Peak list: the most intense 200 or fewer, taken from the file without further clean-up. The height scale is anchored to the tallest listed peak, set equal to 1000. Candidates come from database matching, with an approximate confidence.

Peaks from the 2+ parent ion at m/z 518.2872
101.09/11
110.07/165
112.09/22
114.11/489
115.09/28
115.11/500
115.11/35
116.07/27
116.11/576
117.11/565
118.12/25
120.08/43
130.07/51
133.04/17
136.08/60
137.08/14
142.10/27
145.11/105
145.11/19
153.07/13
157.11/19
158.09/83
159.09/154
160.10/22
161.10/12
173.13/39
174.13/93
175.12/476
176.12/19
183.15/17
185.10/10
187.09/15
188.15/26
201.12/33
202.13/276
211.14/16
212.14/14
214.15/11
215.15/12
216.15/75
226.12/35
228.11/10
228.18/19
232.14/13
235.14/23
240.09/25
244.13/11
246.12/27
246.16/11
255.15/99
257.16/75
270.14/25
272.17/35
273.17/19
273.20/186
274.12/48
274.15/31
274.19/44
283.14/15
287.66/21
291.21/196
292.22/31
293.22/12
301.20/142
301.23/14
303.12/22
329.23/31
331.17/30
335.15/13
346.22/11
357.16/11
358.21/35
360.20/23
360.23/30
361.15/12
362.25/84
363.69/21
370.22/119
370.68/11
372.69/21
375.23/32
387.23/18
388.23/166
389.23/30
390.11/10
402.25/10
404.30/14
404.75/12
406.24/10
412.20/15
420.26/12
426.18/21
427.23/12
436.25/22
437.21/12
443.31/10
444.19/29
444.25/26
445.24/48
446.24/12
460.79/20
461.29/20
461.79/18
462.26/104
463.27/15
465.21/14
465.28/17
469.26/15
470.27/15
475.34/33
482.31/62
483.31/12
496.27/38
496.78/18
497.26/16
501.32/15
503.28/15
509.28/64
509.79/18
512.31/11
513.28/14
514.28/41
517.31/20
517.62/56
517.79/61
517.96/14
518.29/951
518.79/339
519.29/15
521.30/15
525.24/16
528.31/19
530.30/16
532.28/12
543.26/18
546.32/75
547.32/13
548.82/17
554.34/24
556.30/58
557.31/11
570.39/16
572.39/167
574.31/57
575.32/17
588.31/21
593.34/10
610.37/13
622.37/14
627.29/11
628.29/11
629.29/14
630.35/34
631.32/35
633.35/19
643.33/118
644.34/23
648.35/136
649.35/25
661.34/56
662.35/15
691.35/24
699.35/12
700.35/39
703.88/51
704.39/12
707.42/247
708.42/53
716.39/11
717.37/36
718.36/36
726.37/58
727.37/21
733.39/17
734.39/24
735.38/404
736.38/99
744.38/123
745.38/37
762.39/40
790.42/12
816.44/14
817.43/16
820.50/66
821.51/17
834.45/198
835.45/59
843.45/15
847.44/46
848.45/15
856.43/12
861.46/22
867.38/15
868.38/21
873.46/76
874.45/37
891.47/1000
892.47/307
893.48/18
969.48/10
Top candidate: (itraq4)-GVSWSTVR (secure, 99%)
Precursor error: -3.1 ppm; Intensity explained: 61%; Protein match: Dynein axonemal heavy chain 8 (Dnah8, Q91XQ0); Protein positions: 4342-4349; Observed mass: 1034.560 Da
Ion assignments: 518.29 (precursor++), 116.11 (reporter ion), 117.11 (reporter ion), 115.11 (reporter ion), 114.11 (reporter ion), 175.12 (y1+), 735.38 (y6+), 518.79 (precursor++ M+1), 202.13 (b1+), 834.45 (y7+), 273.20 (a2+), 388.23 (b3+), 159.09 (imm(W)), 301.20 (b2+), 648.35 (y5+), 744.38 (b6-H2O+), 370.22 (b3-H2O+), 643.33 (b5-H2O+), 145.11 (whole tag), 462.26 (y4+), 736.38 (y6+ M+1), 174.13 (a1+), 158.09 (y1-NH3+), 546.32 (a4+), 257.16 (y2-NH3+), 509.28 (precursor-H2O++), 835.45 (y7+ M+1), 556.30 (b4-H2O+), 574.31 (b4+), 661.34 (b5+), 445.24 (y4-NH3+), 274.12 (internal SW), 274.19 (y2+), 762.39 (b6+), 173.13 (internal TV-CO), 745.38 (b6-H2O+ M+1), 717.37 (y6-H2O+), 631.32 (y5-NH3+), 358.21 (y3-NH3+), 115.11 (reporter ion), 201.12 (internal TV), 375.23 (y3+), 360.23 (a3+), 389.23 (b3+ M+1), 246.12 (internal SW-CO), 444.25 (y4-H2O+), 649.35 (y5+ M+1), 118.12 (reporter ion M+1), 734.39 (a6+), 644.34 (b5-H2O+ M+1), 112.09 (imm(R-NH3)), 861.46 (b7+), 160.10 (imm(W) M+1), 176.12 (y1+ M+1), 633.35 (a5+), 157.11 (y1-H2O+), 509.79 (precursor-H2O++ M+1), 575.32 (b4+ M+1), 662.35 (b5+ M+1), 843.45 (b7-H2O+), 463.27 (y4+ M+1), 519.29 (precursor++ M+2), 816.44 (y7-H2O+), 547.32 (a4+ M+1), 446.24 (y4-NH3+ M+1), 361.15 (internal SWS)

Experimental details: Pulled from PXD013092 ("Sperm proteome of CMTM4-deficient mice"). Species sampled: Mus musculus. The sample: material: sperm; itraq mix: Cmtm4 knockout and wild type. Proteolytic enzyme: trypsin. The instrument in this experiment was Q Exactive.